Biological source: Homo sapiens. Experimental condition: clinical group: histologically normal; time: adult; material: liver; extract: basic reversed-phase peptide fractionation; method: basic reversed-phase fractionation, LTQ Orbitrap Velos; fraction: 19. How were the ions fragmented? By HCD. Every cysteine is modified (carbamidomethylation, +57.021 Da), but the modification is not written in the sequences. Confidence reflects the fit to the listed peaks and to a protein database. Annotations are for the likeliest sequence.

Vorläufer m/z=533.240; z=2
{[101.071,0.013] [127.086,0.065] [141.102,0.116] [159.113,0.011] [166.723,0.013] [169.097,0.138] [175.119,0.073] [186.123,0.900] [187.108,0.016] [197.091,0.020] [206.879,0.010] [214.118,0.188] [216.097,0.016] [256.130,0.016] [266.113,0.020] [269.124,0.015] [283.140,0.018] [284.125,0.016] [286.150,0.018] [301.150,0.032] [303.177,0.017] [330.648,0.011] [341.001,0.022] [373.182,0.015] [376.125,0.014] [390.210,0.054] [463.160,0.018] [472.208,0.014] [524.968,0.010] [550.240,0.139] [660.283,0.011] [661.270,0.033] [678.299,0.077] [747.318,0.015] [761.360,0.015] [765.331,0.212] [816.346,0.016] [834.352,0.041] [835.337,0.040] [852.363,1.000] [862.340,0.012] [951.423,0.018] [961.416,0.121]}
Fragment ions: 175.119 y1 +R; 303.177 y2 +Q; 390.210 y3 +S; 550.240 y4 +C; 678.299 y5 +Q; 765.331 y6 +S; 852.363 y7 +S; 951.423 y8 +V; 214.118 b2 +NV; 301.150 b3 +S; 286.150 y2-NH3; 373.182 y3-NH3; 660.283 y5-H2O; 661.270 y5-NH3; 330.648 y5-H2O++; 747.318 y6-H2O; 834.352 y7-H2O; 835.337 y7-NH3; 197.091 b2-NH3; 283.140 b3-H2O; 284.125 b3-NH3; 186.123 a2; 159.113 internal VS-CO; 169.097 internal VS-H2O; 187.108 internal VS; 216.097 internal SQ; 376.125 internal SQC; 463.160 internal SSQC; 101.071 immonium Q
First choice: NVSSQCSQR - near certain
Formula: C39H68N16O17S
Matched intensity: 87%
Species: Homo sapiens
Order taken from the database: none